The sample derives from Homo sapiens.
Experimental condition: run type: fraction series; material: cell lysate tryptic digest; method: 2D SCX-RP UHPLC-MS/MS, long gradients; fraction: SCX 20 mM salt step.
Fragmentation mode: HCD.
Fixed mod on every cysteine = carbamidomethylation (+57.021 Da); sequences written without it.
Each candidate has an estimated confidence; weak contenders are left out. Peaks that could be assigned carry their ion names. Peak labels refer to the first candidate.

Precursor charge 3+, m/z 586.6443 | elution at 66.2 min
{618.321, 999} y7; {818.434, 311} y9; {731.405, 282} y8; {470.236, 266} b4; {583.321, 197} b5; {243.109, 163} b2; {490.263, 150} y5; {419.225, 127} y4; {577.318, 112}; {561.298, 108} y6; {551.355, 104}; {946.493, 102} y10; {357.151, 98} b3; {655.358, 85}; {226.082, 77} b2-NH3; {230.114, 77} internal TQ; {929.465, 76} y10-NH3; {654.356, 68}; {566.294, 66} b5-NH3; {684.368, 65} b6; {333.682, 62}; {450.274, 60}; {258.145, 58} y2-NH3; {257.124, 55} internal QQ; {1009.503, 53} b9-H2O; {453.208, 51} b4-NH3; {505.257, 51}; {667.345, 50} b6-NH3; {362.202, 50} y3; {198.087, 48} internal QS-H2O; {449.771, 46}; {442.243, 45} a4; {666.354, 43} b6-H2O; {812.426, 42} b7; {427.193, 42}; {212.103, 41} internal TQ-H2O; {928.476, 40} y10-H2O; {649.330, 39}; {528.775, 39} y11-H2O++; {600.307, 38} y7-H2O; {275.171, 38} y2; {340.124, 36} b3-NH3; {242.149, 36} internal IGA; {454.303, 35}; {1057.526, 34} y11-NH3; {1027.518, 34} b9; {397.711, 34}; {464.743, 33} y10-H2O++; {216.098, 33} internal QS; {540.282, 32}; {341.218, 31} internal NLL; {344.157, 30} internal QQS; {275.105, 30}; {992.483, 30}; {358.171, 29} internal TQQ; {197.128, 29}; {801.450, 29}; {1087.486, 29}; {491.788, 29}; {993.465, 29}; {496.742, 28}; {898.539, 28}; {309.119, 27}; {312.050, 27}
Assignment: NQNLLTQQSIGAAGSQK, near certain
Mods: none
Theoretical neutral mass: 1756.9068 Da
Intensity explained: 79%
Bond coverage: 14 of 16
Source protein: CUGBP Elav-like family member 1 (CELF1, Q92879)
Protein positions: 379-395
Taxon: Homo sapiens